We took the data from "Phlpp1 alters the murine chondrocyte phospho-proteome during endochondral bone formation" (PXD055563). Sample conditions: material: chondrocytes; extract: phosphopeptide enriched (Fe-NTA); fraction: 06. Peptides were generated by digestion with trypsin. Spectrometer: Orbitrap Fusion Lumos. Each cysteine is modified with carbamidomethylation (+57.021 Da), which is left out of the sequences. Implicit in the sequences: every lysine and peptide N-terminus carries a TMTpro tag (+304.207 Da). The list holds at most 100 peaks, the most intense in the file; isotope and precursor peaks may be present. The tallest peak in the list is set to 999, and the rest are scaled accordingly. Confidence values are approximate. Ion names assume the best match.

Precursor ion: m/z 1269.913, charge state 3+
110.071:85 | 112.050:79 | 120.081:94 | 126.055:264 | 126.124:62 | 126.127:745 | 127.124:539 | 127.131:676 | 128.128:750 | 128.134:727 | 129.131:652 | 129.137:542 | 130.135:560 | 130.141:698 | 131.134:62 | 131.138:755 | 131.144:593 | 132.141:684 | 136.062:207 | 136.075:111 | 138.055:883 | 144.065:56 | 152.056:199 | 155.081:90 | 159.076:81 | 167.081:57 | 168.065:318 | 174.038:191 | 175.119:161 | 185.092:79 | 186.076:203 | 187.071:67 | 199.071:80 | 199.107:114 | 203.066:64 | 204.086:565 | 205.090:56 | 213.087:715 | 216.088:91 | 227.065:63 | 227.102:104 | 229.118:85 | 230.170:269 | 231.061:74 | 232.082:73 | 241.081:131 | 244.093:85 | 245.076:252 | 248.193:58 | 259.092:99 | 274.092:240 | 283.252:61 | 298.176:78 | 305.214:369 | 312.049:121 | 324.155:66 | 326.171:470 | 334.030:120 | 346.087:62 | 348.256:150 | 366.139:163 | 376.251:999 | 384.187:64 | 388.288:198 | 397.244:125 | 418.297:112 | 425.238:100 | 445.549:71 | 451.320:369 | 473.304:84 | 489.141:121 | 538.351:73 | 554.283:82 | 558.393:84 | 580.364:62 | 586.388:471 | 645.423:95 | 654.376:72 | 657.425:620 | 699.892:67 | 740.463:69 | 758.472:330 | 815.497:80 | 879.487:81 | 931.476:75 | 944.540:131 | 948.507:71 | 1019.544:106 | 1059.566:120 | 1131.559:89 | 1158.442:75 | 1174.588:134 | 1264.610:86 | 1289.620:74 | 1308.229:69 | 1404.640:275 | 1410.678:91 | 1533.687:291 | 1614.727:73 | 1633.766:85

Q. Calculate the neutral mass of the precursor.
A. 3806.717 Da, obtained as 3 × (m/z − 1.00728).

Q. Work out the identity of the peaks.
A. y5 879.487, b1 376.251, b2 473.304, b3 586.388, b4 657.425, b5 758.472, b6 815.497, b7 944.540, b8 1059.566, b9 1174.588, b10 1289.620, b11 1404.640, b12 1533.687, y2-NH3 187.071, y6-H3PO4 948.507, y7-H3PO4 1019.544, y10-H3PO4 1410.678, b5-H2O 740.463, b13-H2O 1614.727, a1 348.256, a3 558.393, int(EVP) 326.171, int(DDD) 346.087, int(VPDL) 425.238, int(PDLVE) 554.283, F immonium 120.081, intact tag 305.214, reporter ion 126.124, reporter ion 126.127, reporter ion 127.124, reporter ion 127.131, reporter ion 128.128, reporter ion 128.134, reporter ion 129.131, reporter ion 129.137, reporter ion 130.135, reporter ion 130.141, reporter ion 131.134, reporter ion 131.138, reporter ion 131.144, reporter ion 132.141

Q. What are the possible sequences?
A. APLATGEDDDDEVPDLVENFDEAS(+79.97)KNEAN [confident, 98%]

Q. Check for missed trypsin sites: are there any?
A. 1 left uncut: after K25.